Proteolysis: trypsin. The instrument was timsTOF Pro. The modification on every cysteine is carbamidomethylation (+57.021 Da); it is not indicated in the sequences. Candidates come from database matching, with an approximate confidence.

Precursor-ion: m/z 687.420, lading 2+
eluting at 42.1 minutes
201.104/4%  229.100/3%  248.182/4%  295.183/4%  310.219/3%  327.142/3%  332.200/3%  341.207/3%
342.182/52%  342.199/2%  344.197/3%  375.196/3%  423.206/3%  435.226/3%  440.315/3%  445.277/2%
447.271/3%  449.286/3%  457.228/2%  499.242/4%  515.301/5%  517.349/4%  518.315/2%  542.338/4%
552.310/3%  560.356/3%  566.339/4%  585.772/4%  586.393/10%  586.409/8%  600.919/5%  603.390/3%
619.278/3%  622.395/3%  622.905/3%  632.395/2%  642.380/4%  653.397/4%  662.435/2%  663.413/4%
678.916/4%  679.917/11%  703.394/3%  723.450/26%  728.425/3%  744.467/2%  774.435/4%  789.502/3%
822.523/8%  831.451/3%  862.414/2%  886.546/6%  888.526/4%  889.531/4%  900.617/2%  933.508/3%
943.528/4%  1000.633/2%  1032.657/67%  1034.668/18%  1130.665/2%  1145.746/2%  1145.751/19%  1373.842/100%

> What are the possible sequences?
  MPLPLVHALGVVK | very high

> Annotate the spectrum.
201.104 [a2], 229.100 [b2], 342.182 [b3], 447.271 [internal PLVH], 515.301 [b10++], 586.393 [y6], 678.916 [precursor-NH3++], 723.450 [y7], 822.523 [y8], 1032.657 [y10], 1145.746 [y11], 1373.842 [precursor]

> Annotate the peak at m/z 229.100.
Assignment for m/z 229.100: b2, i.e. the first 2 residues (MP), charge 1+.

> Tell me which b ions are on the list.
b2, b3 and b10.

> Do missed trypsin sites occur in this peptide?
No missed cleavages.

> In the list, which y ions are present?
y6, y7, y8, y10 and y11.